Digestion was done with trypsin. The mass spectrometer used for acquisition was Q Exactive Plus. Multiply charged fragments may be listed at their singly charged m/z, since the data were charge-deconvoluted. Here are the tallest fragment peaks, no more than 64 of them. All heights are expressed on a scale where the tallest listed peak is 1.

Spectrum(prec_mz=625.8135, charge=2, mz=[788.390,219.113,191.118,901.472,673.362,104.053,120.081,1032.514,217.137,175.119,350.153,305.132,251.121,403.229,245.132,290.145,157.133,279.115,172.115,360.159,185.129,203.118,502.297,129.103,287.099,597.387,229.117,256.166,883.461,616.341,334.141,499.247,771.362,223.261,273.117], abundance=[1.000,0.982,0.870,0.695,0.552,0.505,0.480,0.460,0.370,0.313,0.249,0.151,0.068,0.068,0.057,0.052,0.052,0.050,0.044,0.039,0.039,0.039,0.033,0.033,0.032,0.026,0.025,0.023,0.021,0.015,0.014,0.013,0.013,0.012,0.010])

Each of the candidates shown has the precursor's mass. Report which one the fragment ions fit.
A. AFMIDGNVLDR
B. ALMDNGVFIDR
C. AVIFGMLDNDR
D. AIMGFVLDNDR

AFMIDGNVLDR, listed as A. How many b and y ions does each candidate match? 11 for A, 4 for B, 2 for C and 3 for D.

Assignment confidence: 0.99
Ions assigned:
175.119  y1
290.145  y2
403.229  y3
502.297  y4
616.341  y5
673.362  y6
788.390  y7
901.472  y8
1032.514  y9
219.113  b2
350.153  b3
273.117  y2-NH3
771.362  y7-NH3
883.461  y8-H2O
191.118  a2
217.137  internal MI-CO
229.117  internal ID
245.132  internal MI
251.121  internal FM-CO
279.115  internal FM
287.099  internal DGN
360.159  internal MID
104.053  M immonium
120.081  F immonium